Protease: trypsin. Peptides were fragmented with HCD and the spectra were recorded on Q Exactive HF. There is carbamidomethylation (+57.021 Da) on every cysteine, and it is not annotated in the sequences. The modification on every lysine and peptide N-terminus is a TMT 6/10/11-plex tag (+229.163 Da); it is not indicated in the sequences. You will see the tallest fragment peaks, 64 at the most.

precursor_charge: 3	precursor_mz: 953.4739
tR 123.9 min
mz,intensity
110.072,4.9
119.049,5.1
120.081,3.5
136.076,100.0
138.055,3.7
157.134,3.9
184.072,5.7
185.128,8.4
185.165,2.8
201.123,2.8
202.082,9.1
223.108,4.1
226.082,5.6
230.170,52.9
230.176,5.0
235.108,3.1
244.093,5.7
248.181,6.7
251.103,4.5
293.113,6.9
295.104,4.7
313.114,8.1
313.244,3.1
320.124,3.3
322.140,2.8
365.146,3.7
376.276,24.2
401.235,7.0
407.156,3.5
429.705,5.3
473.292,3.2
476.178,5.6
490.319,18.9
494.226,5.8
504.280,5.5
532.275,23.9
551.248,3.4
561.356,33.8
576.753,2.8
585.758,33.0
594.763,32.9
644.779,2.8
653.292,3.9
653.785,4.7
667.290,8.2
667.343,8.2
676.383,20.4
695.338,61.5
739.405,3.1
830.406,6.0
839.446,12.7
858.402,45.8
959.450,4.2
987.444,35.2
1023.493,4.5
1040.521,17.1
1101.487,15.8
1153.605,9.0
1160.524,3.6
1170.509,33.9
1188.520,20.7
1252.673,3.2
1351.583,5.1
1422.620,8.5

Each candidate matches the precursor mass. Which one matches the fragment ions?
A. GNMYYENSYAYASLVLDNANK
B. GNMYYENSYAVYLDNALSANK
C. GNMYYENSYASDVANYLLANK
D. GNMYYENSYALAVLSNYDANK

D. Per candidate, the matched b and y ions number 12 for A, 12 for B, 12 for C and 17 for D.

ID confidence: very strong
Explained peaks:
  136.076 Imm-Y
  157.134 int AL-CO
  184.072 int NS-H2O
  185.128 int AL
  201.123 int LS
  202.082 int NS
  223.108 int SY-CO
  226.082 int EN-H2O
  230.170 tag ion
  235.108 int YA
  244.093 int EN
  251.103 int SY
  293.113 int YE
  322.140 int SYA
  365.146 int NSY
  376.276 y1
  401.235 b2
  407.156 int YEN
  473.292 y2-NH3
  490.319 y2
  504.280 a3
  532.275 b3
  561.356 y3
  667.343 a4
  676.383 y4
  695.338 b4
  830.406 a5
  839.446 y5
  858.402 b5
  959.450 a6
  987.444 b6
  1023.493 y7-NH3
  1040.521 y7
  1101.487 b7
  1153.605 y8
  1160.524 a8
  1170.509 b8-H2O
  1188.520 b8
  1252.673 y9
  1351.583 b9
  1422.620 b10